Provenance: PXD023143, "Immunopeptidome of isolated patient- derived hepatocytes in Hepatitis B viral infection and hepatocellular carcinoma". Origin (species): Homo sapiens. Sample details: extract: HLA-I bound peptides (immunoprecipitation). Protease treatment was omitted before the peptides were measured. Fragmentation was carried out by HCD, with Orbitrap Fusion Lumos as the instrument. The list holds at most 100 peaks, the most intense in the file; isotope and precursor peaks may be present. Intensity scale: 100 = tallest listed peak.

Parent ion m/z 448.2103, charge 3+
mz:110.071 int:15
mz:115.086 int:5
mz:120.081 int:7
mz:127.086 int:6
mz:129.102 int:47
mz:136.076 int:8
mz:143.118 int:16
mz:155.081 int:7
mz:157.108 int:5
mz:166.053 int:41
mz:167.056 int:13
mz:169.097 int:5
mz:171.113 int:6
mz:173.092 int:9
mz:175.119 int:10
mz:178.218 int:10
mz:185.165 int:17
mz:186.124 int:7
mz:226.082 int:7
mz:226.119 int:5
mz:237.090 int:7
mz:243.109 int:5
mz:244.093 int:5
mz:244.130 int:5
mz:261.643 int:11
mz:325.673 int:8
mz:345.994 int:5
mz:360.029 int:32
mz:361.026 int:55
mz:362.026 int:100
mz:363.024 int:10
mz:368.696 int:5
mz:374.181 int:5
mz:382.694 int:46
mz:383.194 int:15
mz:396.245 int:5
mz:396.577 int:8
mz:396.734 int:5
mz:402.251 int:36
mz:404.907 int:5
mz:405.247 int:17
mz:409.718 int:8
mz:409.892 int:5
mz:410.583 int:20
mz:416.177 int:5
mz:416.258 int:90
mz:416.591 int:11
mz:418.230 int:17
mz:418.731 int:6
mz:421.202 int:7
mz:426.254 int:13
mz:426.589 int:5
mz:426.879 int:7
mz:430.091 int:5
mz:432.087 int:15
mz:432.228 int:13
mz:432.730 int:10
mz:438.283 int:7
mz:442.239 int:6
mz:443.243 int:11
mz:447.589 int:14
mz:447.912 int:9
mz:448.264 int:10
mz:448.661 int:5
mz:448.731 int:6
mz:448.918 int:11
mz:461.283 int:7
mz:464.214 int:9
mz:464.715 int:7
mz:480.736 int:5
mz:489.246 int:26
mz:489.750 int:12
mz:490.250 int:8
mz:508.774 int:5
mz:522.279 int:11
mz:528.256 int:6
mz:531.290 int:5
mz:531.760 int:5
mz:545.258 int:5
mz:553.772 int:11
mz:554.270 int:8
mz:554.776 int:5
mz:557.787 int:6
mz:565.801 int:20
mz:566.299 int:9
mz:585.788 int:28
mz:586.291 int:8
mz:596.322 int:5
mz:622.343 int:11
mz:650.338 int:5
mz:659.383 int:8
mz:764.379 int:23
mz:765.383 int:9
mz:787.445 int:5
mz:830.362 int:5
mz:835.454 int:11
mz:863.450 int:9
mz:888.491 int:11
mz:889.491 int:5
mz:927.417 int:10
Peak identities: 110.071: imm(H), 166.053: y1, 167.056: y1 isotope, 173.092: y2-CH4SO, 237.090: y2, 261.643: b4++, 325.673: b5++, 374.181: b6-NH3++, 382.694: b6++, 383.194: b6++ isotope, 416.177: y4-CH4SO, 426.879: parent-CH4SO+++, 432.228: b7++, 432.730: b7++ isotope, 480.736: b8-NH3++, 489.246: b8++, 489.750: b8++ isotope, 490.250: b8++ 2nd isotope, 522.279: b4, 545.258: b9-NH3++, 553.772: b9++, 554.270: b9++ isotope, 554.776: b9++ 2nd isotope, 622.343: a5, 650.338: b5, 764.379: b6, 765.383: b6 isotope, 835.454: a7, 863.450: b7
ID: HRLDQNVNEAM(ox)
Estimated probability: 0.99
Next best: nothing close
Modified residues: oxidation on M11
Molecular formula: C53H87N19O20S
Theoretical neutral mass: 1341.6095 Da
Bond coverage: 7 of 10
Protein's organism: Homo sapiens
Probable second peptide in the scan: VINQTQKENLR [z=3] - 175.119: y1, 531.290: y4, 659.383: y5, 787.445: y6, 888.491: y7